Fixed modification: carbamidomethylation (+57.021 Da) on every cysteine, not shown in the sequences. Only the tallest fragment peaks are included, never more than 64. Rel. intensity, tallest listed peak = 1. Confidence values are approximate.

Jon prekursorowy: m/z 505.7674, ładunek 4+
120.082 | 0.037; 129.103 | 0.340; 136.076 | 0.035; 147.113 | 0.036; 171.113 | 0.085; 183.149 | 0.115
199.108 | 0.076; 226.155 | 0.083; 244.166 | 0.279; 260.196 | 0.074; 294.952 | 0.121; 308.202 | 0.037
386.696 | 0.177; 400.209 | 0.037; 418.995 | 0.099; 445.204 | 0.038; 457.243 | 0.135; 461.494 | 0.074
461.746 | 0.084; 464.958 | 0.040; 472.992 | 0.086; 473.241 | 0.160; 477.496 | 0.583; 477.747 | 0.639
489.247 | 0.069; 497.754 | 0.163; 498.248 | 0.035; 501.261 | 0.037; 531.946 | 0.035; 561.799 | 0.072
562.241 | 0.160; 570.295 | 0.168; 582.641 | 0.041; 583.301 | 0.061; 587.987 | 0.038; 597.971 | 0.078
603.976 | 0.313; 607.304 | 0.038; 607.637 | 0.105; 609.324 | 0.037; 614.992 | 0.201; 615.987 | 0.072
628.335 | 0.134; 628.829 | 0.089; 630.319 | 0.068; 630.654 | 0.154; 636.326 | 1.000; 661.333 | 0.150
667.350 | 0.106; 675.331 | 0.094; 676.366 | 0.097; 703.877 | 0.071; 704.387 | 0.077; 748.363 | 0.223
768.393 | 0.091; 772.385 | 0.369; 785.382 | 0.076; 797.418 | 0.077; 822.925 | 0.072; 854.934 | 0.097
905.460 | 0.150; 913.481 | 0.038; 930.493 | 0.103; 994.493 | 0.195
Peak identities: 147.113 is y1 +K | 244.166 is y2 +P | 667.350 is y5 +YLM(ox) | 768.393 is y6 +T | 994.493 is y8 +PE | 497.754 is y8 2+ | 561.799 is y9 2+ +K | 676.366 is y11 2+ +TK | 797.418 is y13 2+ +NQ | 531.946 is y13 3+ | 854.934 is y14 2+ +D | 570.295 is y14 3+ | 905.460 is y15 2+ +T | 603.976 is y15 3+ | 636.326 is y16 3+ +P | 477.496 is y16 4+ | 129.103 is y1-H2O | 226.155 is y2-H2O | 930.493 is y8-CH4SO | 183.149 is a2 | 501.261 is parent-H2O 4+ | 136.076 is imm(Y) | 477.747 is y16 4+ isotope
Leading candidate: LPTDNQTKKPETYLM(ox)PK
Estimated confidence: confident, 99%
Formula: C89H146N22O29S
Monoisotopic mass: 2019.0347 Da
Error: +2.9 ppm
Explained intensity: 55%
Bonds covered: 11 of 16
Residues whose order the peaks leave open: N5-Q6, T7-K8, P10-E11, Y13-M15

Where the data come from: Sample origin: Homo sapiens. The sample was digested using trypsin. Precursor fragmentation: HCD.